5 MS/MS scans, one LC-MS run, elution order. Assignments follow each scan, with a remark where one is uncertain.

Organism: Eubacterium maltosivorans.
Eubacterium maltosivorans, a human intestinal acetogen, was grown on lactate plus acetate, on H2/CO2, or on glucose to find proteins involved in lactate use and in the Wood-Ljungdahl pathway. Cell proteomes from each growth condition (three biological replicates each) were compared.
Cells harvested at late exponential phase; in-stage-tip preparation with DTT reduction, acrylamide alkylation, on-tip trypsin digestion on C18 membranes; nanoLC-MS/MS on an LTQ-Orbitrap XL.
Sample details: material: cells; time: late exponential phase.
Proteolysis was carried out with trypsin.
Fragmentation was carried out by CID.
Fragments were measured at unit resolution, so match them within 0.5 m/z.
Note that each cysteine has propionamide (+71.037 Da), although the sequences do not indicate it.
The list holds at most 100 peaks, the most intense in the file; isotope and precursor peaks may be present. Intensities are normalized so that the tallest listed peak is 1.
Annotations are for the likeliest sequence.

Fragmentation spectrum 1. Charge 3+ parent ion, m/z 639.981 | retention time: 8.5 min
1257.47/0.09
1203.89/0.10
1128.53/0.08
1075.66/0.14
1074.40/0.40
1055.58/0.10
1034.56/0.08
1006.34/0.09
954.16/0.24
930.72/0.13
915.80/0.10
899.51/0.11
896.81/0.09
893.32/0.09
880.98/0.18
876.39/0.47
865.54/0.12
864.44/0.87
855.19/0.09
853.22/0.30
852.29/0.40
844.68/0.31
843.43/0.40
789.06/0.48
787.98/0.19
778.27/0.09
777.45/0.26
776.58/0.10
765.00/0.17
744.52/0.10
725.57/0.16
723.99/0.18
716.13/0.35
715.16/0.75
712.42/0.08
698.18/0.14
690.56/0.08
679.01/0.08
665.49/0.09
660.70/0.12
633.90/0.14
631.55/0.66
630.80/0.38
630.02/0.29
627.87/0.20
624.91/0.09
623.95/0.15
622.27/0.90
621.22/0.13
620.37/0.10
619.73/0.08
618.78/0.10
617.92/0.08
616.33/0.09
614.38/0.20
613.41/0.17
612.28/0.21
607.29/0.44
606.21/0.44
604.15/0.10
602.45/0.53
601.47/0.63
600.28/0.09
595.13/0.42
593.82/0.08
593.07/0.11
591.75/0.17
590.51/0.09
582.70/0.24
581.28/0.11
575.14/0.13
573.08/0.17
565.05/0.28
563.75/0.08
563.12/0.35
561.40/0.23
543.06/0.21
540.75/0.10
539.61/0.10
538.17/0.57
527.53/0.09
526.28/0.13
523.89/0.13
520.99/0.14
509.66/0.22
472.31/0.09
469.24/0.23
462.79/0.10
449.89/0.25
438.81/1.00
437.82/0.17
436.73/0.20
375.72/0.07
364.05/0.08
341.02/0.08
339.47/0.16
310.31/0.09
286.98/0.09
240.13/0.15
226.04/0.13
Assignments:
y4 561.40
y6 +SE 777.45
y7 +S 864.44
y9 +PL 1074.40
y9++ 538.17
y12++ +EDK 723.99
y13++ +K 787.98
y14++ +E 852.29
b5 600.28
b7 +DK 843.43
b9++ +PL 527.53
b11++ +SS 614.38
b12++ +E 679.01
p-H2O+++ 633.90
y6 isotope 778.27
y7 isotope 865.54
Top candidate: VNEKEDKPLSSEEQER via the M+1 peak (confidence 99%)
Calculated mass: 1915.9123 Da
Precursor neutral mass: 1916.921 Da (M+1 peak)

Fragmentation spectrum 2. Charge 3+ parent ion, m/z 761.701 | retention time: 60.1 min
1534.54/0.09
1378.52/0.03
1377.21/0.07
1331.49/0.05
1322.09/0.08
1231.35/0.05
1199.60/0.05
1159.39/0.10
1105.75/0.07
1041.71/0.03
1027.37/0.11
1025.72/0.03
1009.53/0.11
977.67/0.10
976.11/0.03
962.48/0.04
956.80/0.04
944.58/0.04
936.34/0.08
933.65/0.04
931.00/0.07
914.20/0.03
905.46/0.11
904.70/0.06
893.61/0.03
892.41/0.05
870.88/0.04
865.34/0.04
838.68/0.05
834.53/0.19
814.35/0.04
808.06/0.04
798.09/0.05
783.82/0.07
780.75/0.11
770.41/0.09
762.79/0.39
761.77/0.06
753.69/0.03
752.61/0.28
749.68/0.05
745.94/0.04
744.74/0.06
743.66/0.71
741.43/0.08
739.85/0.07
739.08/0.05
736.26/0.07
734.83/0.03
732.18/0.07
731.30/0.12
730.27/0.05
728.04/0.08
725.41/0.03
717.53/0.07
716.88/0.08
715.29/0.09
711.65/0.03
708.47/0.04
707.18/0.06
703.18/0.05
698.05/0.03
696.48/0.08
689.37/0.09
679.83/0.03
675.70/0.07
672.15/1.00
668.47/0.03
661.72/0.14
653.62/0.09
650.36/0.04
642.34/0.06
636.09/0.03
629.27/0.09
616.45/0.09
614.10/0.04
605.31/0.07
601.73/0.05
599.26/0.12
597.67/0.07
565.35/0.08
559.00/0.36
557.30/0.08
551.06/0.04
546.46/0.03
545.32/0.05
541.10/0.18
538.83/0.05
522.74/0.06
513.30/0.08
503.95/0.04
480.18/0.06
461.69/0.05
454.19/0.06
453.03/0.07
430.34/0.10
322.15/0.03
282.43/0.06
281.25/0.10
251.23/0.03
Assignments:
y10++ 545.32
y13++ +TNC 739.85
b12++ 653.62
y12++ or b13++ 689.37
y13-H2O++ or y13-NH3++ 731.30
y8 or b9 905.46
Top candidate: VISAASCTTNCLAPM(+15.99)ADTLNK via the M+1 peak (confidence 40%)
Precursor neutral mass: 2282.081 Da (M+1 peak)

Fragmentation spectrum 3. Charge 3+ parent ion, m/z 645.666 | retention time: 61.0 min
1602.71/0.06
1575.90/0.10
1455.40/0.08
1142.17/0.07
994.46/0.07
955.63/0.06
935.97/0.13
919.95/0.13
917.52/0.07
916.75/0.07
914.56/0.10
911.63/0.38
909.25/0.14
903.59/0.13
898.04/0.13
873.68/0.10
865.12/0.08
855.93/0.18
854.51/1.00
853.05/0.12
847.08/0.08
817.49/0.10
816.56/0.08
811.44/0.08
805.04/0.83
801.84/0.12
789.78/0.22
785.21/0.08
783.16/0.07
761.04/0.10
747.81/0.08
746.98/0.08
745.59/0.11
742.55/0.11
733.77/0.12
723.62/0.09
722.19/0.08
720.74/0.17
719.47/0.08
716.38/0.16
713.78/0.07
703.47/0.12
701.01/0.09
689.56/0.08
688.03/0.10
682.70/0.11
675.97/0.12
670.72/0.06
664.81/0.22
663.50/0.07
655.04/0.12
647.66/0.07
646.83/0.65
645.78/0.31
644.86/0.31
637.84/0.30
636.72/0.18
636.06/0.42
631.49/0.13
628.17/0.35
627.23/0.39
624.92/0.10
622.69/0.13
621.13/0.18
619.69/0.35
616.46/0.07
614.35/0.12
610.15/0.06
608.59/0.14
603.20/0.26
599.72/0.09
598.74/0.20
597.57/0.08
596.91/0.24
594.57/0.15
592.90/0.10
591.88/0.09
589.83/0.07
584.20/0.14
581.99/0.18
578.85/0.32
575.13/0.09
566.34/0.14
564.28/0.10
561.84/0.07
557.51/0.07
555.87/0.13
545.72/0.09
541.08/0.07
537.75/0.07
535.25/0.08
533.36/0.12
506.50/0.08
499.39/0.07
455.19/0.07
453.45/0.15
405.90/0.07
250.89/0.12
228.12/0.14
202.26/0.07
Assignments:
y5 564.28
y6 +G 621.13
y8 +PV 817.49
y10++ +GH 506.50
y12++ +AL 598.74
y13++ +I 655.04
y17++ 805.04
y18++ +V 854.51
y19++ +N 911.63
b2 +LN 228.12
b5 +VN(+0.98)G 499.39
b7 +GA 627.23
b9 +IA 811.44
b13++ 608.59
y6-H2O 603.20
y10-NH3 994.46
b7-NH3 610.15
b16++ or b8-H2O 722.19
Top candidate: LNVN(+0.98)GGAIALGHPVGASGCR (confidence 80%)
Precursor neutral mass: 1933.976 Da

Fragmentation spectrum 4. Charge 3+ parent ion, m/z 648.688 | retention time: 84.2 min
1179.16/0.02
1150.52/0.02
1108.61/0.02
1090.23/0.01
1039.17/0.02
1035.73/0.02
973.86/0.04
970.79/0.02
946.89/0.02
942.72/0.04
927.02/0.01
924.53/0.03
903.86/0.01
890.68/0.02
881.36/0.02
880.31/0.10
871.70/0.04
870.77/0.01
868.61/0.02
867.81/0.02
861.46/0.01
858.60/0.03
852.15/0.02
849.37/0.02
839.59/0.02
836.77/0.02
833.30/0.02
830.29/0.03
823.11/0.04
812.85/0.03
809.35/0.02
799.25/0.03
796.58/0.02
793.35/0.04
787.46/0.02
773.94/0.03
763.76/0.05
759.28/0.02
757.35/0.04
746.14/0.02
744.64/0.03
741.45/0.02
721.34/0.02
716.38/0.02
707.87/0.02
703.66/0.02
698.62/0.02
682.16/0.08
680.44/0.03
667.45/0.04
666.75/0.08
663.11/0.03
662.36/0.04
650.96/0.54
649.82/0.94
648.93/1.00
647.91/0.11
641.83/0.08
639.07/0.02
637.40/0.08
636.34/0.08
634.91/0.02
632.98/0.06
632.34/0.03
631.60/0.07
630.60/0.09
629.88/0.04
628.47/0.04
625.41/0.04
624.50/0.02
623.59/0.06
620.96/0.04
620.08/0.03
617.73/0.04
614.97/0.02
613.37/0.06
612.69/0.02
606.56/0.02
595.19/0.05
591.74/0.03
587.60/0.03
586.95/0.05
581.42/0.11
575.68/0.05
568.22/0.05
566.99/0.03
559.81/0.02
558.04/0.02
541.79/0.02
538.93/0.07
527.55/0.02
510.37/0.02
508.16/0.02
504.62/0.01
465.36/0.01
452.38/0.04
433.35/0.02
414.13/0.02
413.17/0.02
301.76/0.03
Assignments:
y5 581.42
y7 +IV 793.35
y10++ +GPE 538.93
y11++ +I 595.19
y17++ 880.31
b10 924.53
b12++ +PE 575.68
b14++ +IV 682.16
Top candidate: IAVIKGDGIGPEIVEASM(+15.99)K via the M+1 peak (confidence 99%)
Calculated mass: 1942.0445 Da
Precursor neutral mass: 1943.042 Da (M+1 peak)

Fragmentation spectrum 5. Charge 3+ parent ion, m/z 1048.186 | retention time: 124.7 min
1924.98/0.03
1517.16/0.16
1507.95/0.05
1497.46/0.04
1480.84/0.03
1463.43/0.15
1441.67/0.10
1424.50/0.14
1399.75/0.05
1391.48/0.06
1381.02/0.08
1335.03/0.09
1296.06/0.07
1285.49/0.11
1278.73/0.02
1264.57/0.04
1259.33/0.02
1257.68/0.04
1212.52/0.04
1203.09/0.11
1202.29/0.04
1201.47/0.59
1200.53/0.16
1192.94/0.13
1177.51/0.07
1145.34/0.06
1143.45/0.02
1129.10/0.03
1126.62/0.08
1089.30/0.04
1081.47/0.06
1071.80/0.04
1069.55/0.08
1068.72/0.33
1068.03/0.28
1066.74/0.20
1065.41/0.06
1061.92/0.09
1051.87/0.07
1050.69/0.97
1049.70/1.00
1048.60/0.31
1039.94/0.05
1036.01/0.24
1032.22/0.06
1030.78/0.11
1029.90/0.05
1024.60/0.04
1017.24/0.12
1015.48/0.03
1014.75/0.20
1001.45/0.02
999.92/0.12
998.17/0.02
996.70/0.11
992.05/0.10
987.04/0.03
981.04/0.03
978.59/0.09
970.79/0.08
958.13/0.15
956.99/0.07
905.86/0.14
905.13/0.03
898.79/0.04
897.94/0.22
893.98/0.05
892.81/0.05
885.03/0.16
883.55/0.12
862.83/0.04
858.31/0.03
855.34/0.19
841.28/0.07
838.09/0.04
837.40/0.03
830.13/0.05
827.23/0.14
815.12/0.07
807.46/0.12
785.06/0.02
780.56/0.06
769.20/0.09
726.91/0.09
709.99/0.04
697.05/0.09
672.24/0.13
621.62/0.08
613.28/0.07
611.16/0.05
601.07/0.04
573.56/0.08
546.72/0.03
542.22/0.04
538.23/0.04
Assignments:
y12 1201.47
y18++ 956.99
y19++ +D 1014.75
b8 855.34
b18++ 999.92
b22++ 1200.53
b24++ +NG 1285.49
b27++ +PDV 1441.67
y6-NH3 613.28
y17-H2O++ 883.55
b6-H2O 611.16
b8-H2O 837.40
b11-H2O 1212.52
y12 isotope 1202.29
Top candidate: EAEQNGIIFIDEIDKIIGN(+0.98)GNNNGPDVSR (confidence 60%) / EAEQNGIIFIDEIDKIIGNGNNN(+0.98)GPDVSR (confidence 15%) / EAEQNGIIFIDEIDKIIGNGN(+0.98)NNGPDVSR (confidence 10%)
Localization is not certain.
Precursor neutral mass: 3141.536 Da